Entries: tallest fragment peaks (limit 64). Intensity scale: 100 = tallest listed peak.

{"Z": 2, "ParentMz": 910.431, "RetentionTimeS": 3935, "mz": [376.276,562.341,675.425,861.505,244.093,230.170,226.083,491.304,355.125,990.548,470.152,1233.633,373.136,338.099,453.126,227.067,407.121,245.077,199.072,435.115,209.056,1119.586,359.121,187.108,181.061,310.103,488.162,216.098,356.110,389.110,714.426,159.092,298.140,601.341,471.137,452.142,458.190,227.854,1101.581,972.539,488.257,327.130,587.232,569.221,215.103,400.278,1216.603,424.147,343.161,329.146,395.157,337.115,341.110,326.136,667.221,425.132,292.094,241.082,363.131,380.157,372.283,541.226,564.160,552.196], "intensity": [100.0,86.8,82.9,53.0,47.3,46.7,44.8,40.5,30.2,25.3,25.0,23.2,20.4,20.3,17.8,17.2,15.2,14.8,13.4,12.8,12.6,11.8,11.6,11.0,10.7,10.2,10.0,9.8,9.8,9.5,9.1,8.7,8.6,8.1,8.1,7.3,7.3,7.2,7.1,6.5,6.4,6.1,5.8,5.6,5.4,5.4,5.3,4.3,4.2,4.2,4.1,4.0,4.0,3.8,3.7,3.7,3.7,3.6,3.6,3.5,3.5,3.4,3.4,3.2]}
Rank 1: ENEDVNEEWLADK(tmt)
Posterior probability: 99%
Alternative assignments: -
Elemental formula: C75[13C]4H119N18[15N]O30
Calculated monoisotopic mass: 1818.8475 Da
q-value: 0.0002
Precursor neutral mass: 1818.847 Da
Residues the ladder does not order: E1-N2
Interpreted peaks:
- y1, 376.276
- y2, 491.304
- y3, 562.341
- y4, 675.425
- y5, 861.505
- y6, 990.548
- y7, 1119.586
- y8, 1233.633
- b2, 244.093
- b3, 373.136
- b4, 488.162
- b5, 587.232
- y6-H2O, 972.539
- y7-H2O, 1101.581
- y8-NH3, 1216.603
- b2-H2O, 226.083
- b2-NH3, 227.067
- b3-H2O, 355.125
- b3-NH3, 356.110
- b4-H2O, 470.152
- b4-NH3, 471.137
- b5-H2O, 569.221
- a2, 216.098
- int(DV-CO), 187.108
- int(DV), 215.103
- int(ED), 245.077
- int(DVN), 329.146
- int(NED-H2O), 341.110
- int(VNE), 343.161
- int(NED), 359.121
- int(NEDV), 458.190
- imm. W, 159.092
- intact tag, 230.170

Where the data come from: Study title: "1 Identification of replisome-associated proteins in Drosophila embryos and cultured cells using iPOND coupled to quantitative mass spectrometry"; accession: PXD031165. Organism(s): Drosophila melanogaster. Sample conditions: extract: iPOND streptavidin pull-down of EdU-labelled nascent chromatin; multiplexed conditions: EdU pulse and thymidine chase replicates. Protease used: trypsin. Tandem mass spectra were obtained by HCD.